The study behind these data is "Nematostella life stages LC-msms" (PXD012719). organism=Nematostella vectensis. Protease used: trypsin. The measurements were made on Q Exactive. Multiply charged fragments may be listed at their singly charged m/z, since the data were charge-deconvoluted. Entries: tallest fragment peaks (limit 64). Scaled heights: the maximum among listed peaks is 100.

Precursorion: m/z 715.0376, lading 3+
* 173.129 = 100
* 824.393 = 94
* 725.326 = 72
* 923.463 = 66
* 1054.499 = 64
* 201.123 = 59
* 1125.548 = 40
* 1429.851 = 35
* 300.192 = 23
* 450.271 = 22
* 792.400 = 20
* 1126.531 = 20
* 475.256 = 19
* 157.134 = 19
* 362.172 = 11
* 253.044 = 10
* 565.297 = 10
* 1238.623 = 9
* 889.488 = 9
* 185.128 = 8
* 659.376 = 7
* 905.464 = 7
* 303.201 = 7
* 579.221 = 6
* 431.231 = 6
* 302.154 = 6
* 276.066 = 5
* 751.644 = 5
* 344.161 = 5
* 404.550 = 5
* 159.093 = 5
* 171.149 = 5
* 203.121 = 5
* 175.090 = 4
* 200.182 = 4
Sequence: TVVMPTYLLAMVVC(cam)DFGVK (0.99)
Monoisotopic mass: 2142.0927 Da
Mass error: -0.8 ppm
Bonds covered: 13 of 18
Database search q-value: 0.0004
Protein: Aminopeptidase (NEMVEDRAFT_v1g179195, A7RL33)
Precursor neutral mass: 2142.091 Da
Order not shown by the fragments: T1-V2, P5-Y7, G17-K19
Annotation: {"303.20": "y3", "450.27": "y4", "565.30": "y5", "725.33": "y6", "824.39": "y7", "923.46": "y8", "1054.50": "y9", "1125.55": "y10", "1238.62": "y11", "201.12": "b2", "300.19": "b3", "431.23": "b4", "792.40": "b7", "905.46": "b8", "173.13": "a2", "157.13": "LA-CO internal", "185.13": "LA internal", "276.07": "C(cam)D internal", "302.15": "AMV internal", "344.16": "PTY-H2O internal", "362.17": "PTY internal", "475.26": "PTYL internal", "659.38": "PTYLLA internal"}